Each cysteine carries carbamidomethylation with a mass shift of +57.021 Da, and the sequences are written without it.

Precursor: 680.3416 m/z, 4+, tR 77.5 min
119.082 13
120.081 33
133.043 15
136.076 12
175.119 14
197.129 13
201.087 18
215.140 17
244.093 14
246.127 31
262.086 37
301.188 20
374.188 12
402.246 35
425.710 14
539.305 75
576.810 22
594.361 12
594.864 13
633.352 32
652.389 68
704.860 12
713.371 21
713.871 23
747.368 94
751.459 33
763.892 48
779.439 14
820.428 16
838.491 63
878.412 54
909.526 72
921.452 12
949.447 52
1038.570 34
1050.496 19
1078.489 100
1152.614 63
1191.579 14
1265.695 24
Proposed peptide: [Acetyl]-FSKVEDMAELTCLNEASVLHNLR [0.90]
Calculated mass: 2717.3153 Da | Precursor mass error: +8.1 ppm | Explained intensity: 62% | From protein: Myosin-11 (MYH11, P35749) | Protein positions: 84-106 | Species: Homo sapiens
Assigned peaks:
y_1	175.12
y_3	402.25
y_4	539.31
y_5	652.39
y_6	751.46
y_7	838.49
y_8	909.53
y_9	1038.57
y_10	1152.61
y_10^2	576.81
y_11	1265.70
y_11^2	633.35
y_12^2	713.37
y_13^2	763.89
y_14^2	820.43
y_12-NH3^2	704.86
internal LT-H2O	197.13
internal AE	201.09
internal LT	215.14
internal NE	244.09
internal TC	262.09
immonium F	120.08
immonium C(cam)	133.04
y_12^2 isotope	713.87

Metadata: The sample derives from Homo sapiens. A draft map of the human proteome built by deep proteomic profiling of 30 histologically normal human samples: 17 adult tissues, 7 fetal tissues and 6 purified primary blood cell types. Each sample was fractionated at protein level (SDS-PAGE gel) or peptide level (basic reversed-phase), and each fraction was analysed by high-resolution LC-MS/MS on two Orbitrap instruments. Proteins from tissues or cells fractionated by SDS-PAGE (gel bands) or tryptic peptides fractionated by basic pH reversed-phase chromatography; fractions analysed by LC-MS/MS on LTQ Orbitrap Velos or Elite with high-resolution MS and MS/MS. The sample: clinical group: histologically normal; time: adult; material: prostate; extract: SDS-PAGE gel protein fractionation; method: gel fractionation, LTQ Orbitrap Elite; fraction: 05. The digestion used trypsin. The fragmentation method was HCD.